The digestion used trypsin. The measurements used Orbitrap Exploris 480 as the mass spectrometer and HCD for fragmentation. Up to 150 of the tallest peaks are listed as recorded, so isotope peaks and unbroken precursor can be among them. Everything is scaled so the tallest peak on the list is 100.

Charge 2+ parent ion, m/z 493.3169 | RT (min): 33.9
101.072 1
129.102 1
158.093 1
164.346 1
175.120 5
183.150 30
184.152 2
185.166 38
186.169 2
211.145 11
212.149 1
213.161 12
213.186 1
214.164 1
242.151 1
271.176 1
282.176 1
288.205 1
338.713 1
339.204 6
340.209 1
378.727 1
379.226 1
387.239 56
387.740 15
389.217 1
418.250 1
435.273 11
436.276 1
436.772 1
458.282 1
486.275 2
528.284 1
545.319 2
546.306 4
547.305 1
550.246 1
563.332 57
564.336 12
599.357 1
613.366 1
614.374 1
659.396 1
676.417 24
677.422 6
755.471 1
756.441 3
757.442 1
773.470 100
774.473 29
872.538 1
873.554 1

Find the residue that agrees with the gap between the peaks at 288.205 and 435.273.
With a residue mass of 147.068, phenylalanine (F) matches the gap of 147.068.

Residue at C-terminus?
R, arginine.

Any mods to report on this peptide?
No modification to report.

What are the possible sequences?
IVPIQFLR, firm, 99%

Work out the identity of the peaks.
immonium Q at 101.072, y1-NH3+ at 158.093, y1+ at 175.120, PI-CO internal at 183.150, PI-CO internal isotope at 184.152, a2+ at 185.166, a2+ isotope at 186.169, PI internal at 211.145, PI internal isotope at 212.149, b2+ at 213.161, b2+ isotope at 214.164, IQ internal at 242.151, y2-NH3+ at 271.176, y2+ at 288.205, y5++ at 338.713, PIQ internal at 339.204, PIQ internal isotope at 340.209, y6-NH3++ at 378.727, y6-NH3++ isotope at 379.226, y6++ at 387.239, y6++ isotope at 387.740, IQF internal at 389.217, y3-NH3+ at 418.250, y3+ at 435.273, y3+ isotope at 436.276, PIQF internal at 486.275, y4-H2O+ at 545.319, y4-NH3+ at 546.306, y4-NH3+ isotope at 547.305, y4+ at 563.332, y4+ isotope at 564.336, PIQFL internal at 599.357, y5-NH3+ at 659.396, y5+ at 676.417, y5+ isotope at 677.422, y6-NH3+ at 756.441, y6-NH3+ isotope at 757.442, y6+ at 773.470, y6+ isotope at 774.473, y7+ at 872.538

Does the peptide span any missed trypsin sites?
Zero missed sites.

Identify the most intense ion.
m/z 773.470 is labelled y6+, which refers to the last 6 residues (PIQFLR), charge 1+.

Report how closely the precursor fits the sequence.
By calculation the m/z is 493.3133, which means an error of +7.3 ppm.